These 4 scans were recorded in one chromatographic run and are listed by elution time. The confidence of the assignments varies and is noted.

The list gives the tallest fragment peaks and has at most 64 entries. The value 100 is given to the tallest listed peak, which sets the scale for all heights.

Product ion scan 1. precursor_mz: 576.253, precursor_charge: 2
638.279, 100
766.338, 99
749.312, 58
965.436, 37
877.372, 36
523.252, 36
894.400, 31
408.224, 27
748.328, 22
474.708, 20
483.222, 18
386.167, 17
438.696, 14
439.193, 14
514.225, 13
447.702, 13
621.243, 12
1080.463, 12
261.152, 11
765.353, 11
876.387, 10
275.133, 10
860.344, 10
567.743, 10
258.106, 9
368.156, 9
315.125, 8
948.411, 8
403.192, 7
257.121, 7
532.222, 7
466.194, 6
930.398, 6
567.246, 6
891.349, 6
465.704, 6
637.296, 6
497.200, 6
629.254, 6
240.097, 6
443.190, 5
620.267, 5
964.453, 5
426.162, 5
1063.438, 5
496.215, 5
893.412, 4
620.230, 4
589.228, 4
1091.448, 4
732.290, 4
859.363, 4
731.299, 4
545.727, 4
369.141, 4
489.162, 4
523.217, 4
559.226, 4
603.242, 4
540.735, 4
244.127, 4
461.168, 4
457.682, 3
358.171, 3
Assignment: unidentified

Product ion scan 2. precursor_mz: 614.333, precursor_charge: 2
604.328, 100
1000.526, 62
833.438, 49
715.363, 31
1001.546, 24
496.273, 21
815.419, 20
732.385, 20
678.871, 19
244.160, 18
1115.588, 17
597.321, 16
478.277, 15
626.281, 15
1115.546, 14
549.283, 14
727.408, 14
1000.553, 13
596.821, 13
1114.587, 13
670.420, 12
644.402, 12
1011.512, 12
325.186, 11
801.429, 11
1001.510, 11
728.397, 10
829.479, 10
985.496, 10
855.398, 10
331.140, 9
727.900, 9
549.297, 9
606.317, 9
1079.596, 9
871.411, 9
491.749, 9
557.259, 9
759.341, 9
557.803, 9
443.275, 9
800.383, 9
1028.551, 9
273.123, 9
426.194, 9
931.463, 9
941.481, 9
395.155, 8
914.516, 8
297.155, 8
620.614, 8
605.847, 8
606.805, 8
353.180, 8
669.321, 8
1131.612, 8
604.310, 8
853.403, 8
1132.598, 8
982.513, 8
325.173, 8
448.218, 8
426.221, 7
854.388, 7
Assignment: no peptide assigned

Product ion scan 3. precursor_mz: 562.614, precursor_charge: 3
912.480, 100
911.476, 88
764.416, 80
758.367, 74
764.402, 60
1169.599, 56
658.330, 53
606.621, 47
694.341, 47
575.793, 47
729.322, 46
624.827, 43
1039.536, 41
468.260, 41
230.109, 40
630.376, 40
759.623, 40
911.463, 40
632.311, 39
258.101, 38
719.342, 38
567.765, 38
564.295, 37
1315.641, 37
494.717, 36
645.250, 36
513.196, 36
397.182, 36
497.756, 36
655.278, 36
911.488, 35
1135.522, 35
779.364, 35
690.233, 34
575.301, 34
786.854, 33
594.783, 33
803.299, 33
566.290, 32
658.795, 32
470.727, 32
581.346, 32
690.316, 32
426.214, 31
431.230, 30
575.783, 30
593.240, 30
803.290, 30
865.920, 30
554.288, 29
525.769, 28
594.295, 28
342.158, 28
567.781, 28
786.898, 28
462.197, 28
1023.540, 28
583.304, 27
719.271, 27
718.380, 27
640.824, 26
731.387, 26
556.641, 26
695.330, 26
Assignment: IGEAFEQFGLYFHK, probability 0.90
Monoisotopic mass: 1684.8249 Da | Species: Candidatus Lokiarchaeum | Residues the ladder does not order: I1-G2, E3-A4, F5-E6, G9-L10, Y11-K14
Marked peaks: 594.30 -> y4; 764.42 -> y6; 911.48 -> y7; 1039.54 -> y8; 1315.64 -> y10; 658.33 -> y10(2+); 758.37 -> y12(2+); 575.78 -> y9-18(2+); 912.48 -> y7+i

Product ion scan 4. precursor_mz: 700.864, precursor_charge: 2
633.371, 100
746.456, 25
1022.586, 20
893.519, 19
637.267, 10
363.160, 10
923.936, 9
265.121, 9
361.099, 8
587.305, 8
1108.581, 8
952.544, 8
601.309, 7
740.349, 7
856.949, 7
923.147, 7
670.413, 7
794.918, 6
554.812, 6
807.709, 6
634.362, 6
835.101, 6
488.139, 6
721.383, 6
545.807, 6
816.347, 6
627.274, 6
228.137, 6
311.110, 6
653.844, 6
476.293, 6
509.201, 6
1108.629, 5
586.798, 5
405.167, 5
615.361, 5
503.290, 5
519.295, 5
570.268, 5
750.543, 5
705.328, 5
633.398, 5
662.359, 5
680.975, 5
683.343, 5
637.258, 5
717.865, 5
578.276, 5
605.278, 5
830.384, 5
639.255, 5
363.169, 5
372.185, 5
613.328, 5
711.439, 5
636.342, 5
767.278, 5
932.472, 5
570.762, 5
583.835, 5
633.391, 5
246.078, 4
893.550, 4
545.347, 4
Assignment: EYSQFIPFITR, probability 0.95
Monoisotopic mass: 1399.7136 Da | Species: Candidatus Lokiarchaeum | Residues the ladder does not order: S3-Q4, P7-R11
Marked peaks: 633.37 -> y5; 746.46 -> y6; 893.52 -> y7; 554.81 -> y9(2+); 636.34 -> y10(2+); 519.30 -> y4-17; 615.36 -> y5-18; 545.81 -> y9-18(2+); 637.26 -> b5-18; 265.12 -> a2; 363.17 -> int. SQF

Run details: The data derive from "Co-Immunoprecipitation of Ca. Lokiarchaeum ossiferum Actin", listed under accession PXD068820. Organism(s): Candidatus Lokiarchaeum ossiferum. Recorded for this sample: material: formaldehyde-crosslinked cell lysate; treatment: IgG beads (control); extract: immunoprecipitation, on-bead digest. The proteins were cleaved with trypsin. Note that the instrument was timsTOF HT.